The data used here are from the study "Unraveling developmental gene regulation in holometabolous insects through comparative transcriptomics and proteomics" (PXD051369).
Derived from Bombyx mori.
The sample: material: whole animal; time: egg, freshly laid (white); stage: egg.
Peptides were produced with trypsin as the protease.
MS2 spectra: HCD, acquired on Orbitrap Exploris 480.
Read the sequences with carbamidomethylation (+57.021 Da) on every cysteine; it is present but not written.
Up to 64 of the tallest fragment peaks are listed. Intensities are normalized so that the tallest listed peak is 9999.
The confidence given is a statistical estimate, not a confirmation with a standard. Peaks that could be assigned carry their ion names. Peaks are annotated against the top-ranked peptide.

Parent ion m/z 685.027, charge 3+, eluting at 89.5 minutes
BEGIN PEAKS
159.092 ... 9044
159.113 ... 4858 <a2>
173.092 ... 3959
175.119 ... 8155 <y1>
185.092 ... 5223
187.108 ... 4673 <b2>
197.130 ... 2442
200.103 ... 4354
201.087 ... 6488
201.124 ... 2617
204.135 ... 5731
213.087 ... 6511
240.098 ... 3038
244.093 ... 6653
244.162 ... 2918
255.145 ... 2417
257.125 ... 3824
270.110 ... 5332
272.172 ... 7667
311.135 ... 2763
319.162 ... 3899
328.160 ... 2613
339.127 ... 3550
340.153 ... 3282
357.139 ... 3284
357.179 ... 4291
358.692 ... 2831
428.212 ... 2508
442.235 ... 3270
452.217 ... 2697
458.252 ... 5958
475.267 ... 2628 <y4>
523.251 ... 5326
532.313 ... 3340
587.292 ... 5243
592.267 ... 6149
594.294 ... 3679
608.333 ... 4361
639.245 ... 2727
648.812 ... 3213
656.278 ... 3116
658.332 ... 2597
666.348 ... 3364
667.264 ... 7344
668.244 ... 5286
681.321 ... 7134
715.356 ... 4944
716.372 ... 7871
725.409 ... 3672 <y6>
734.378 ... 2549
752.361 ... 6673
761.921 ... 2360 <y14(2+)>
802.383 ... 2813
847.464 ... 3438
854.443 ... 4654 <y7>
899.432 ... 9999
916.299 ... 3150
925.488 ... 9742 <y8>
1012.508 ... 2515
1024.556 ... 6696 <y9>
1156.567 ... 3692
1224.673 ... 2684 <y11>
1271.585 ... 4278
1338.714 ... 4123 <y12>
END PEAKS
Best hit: VSSGEAALNSLVAEHLTAQR (99%)
Mods: none
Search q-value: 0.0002
Source protein: COP9 signalosome complex subunit 6 (693095, Q2F614)
Protein's organism: Bombyx mori
Precursor neutral mass: 2052.059 Da
Residues whose order the peaks leave open: V1-S2, S3-A6, A7-L8, S10-L11, H15-L16, T17-Q19